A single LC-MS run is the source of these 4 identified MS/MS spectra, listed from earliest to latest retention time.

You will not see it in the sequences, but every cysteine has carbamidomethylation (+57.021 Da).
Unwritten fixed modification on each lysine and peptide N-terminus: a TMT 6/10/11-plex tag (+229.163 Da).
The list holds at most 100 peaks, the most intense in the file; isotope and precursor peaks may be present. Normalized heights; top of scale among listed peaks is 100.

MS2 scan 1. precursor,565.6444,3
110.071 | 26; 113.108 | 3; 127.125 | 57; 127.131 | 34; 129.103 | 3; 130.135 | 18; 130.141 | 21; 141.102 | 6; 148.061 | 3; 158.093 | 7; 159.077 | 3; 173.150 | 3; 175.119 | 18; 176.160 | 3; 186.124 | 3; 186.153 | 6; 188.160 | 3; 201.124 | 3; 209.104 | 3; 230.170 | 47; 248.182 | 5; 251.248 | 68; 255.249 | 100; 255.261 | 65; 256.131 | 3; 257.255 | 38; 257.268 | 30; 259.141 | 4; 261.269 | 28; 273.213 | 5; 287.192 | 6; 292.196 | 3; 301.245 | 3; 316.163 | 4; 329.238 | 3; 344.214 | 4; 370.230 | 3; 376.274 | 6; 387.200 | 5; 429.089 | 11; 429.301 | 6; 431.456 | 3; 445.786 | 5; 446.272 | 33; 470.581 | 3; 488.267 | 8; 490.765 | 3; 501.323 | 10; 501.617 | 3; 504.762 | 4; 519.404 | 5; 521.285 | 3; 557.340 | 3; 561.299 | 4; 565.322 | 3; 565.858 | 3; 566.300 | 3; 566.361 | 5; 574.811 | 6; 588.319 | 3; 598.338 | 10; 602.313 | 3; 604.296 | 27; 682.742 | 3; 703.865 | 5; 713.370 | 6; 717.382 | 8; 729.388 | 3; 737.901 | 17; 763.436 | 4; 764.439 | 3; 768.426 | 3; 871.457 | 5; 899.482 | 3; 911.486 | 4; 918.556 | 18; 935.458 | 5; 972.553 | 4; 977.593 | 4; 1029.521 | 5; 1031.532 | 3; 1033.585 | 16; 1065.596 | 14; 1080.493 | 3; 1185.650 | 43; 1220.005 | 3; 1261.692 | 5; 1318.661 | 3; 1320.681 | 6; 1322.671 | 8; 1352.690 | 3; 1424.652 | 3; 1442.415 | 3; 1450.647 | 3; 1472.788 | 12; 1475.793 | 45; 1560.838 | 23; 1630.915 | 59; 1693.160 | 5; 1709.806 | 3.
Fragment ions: tag reporter at 127.125 | intact tag at 230.170 | b7-CH4SO at 1185.650 | tag reporter at 127.131 | y4 at 446.272 | tag reporter at 130.141 | y1 at 175.119 | y6 at 918.556 | tag reporter at 130.135 | y7 at 1033.585 | b4-CH4SO at 598.338 | y1-NH3 at 158.093 | y8²⁺ at 574.811 | b5-CH4SO at 713.370 | b1 at 287.192 | y9 at 1261.692 | y5 at 561.299 | y2-NH3 at 259.141 | y3-NH3 at 316.163 | b2-CH4SO at 370.230
Match: GM[+15.9949]LDDKDLGTR [90%]
Calculated monoisotopic mass: 1693.9075 Da
Intensity explained: 31%
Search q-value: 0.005

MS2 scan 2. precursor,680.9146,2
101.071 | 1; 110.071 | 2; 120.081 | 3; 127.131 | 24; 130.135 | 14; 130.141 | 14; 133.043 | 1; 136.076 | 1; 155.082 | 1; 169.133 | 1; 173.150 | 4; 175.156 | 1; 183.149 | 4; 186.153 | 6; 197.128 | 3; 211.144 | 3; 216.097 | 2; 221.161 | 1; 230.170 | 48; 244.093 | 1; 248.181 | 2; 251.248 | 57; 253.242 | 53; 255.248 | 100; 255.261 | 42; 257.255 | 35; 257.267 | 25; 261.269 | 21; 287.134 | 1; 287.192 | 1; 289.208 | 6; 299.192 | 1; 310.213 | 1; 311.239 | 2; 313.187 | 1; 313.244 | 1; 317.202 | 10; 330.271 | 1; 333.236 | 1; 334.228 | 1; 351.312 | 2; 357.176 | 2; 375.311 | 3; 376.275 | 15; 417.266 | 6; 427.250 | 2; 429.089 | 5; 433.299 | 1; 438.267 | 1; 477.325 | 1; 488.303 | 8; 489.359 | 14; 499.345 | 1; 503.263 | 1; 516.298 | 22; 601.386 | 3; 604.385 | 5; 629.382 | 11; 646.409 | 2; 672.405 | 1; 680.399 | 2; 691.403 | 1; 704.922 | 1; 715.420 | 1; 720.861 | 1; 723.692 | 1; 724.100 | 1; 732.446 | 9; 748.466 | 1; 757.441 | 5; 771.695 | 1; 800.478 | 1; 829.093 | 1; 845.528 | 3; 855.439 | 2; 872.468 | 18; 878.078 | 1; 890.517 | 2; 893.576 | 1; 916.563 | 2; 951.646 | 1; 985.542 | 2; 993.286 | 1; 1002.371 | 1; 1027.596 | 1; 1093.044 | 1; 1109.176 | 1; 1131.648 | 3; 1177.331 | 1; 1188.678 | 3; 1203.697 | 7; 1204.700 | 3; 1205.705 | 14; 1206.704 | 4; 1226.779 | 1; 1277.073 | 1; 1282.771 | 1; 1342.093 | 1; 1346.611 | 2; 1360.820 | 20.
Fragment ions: intact tag at 230.170 | tag reporter at 127.131 | b3 at 516.298 | precursor at 1360.820 | b6 at 872.468 | y1 at 376.275 | tag reporter at 130.141 | y2 at 489.359 | tag reporter at 130.135 | b4 at 629.382 | b1 at 317.202 | y4 at 732.446 | a3 at 488.303 | a2 at 417.266 | a1 at 289.208 | b5 at 757.441 | y3 at 604.385 | a4 at 601.386 | y5 at 845.528 | y6 at 916.563 | b7 at 985.542 | int. IQD at 357.176 | b6-NH3 at 855.439 | b2-H2O at 427.250 | immonium Q at 101.071 | y7-NH3 at 1027.596 | int. QAI at 313.187 | y4-NH3 at 715.420 | precursor-NH3²⁺ at 672.405
Match: SQAIQDLK [99%]
Calculated monoisotopic mass: 1359.8128 Da
Intensity explained: 37%
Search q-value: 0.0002

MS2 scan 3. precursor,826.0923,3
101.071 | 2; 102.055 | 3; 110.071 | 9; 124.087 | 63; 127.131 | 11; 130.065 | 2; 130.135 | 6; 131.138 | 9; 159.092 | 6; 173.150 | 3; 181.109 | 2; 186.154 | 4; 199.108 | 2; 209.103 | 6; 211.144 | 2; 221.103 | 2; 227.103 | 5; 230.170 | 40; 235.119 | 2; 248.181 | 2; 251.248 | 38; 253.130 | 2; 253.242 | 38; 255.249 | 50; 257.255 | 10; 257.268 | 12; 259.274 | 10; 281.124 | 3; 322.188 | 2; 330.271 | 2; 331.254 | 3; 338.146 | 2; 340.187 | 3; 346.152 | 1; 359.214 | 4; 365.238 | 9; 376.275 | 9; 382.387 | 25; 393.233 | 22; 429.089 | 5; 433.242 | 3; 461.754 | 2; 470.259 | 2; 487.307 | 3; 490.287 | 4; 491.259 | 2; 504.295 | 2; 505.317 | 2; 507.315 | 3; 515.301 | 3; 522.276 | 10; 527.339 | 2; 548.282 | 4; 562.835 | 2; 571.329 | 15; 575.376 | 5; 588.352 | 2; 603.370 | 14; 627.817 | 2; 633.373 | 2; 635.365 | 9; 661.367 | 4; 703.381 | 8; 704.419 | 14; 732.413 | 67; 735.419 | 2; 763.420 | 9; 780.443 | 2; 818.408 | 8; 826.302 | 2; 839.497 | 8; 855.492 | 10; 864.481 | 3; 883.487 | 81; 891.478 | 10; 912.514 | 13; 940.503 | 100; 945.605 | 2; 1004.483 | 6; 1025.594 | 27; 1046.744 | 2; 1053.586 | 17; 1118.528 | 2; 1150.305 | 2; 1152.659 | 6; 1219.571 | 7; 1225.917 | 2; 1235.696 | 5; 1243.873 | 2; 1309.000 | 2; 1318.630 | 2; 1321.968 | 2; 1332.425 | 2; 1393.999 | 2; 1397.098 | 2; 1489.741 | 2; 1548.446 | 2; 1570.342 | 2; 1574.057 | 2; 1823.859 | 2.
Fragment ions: intact tag at 230.170 | tag reporter at 127.131 | b2 at 522.276 | b5 at 891.478 | b3 at 635.365 | y1 at 376.275 | immonium H at 110.071 | tag reporter at 131.138 | b4 at 763.420 | tag reporter at 130.135 | y2-NH3 at 490.287 | b1 at 359.214 | y6 at 864.481 | y2 at 507.315 | immonium E at 102.055 | immonium Q at 101.071 | b8²⁺ at 627.817 | a4 at 735.419
Match: EYIQQHPELNMTQGAMK [90%]
Calculated monoisotopic mass: 2475.2656 Da
Intensity explained: 15%
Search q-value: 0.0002

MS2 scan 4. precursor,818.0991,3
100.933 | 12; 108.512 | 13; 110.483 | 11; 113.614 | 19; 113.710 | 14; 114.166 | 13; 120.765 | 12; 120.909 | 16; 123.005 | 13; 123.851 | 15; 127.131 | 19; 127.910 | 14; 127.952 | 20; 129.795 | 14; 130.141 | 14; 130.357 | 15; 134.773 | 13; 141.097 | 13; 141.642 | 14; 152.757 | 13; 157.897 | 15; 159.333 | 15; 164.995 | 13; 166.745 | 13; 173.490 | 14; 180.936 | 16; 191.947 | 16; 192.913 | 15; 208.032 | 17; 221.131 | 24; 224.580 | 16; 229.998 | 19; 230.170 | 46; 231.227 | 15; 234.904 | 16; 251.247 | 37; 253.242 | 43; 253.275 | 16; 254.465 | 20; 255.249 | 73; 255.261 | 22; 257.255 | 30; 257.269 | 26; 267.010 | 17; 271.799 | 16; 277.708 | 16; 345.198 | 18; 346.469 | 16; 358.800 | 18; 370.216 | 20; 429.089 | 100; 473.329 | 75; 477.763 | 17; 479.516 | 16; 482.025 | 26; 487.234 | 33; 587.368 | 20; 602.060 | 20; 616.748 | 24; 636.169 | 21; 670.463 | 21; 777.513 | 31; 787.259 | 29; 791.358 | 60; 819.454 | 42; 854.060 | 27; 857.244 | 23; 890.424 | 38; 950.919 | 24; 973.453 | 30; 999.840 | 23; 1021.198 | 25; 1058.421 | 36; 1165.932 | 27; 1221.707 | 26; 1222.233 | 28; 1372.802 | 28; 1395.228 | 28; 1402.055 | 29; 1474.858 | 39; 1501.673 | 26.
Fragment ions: y2 at 473.329 | b5 at 791.358 | intact tag at 230.170 | b6 at 890.424 | b7-H2O at 973.453 | y3 at 587.368 | tag reporter at 127.131 | b1 at 345.198 | tag reporter at 130.141
Match: DGQTCVTLLDQELYNPK [90%]
Calculated monoisotopic mass: 2451.2721 Da
Intensity explained: 16%
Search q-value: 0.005
Protein match: EGF-like domain-containing protein (A0A3Q2C7P6)

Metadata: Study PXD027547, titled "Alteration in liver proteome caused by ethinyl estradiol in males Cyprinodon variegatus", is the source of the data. Source species: Cyprinodon variegatus. Sample details: run type: fraction series; material: liver; sex: male; TMT mix: 5 ethinyl estradiol 100 ng/L pools and 5 solvent control (DMSO) pools; time: 7 days exposure. Proteolytic enzyme: trypsin. Instrument used: LTQ Orbitrap Elite.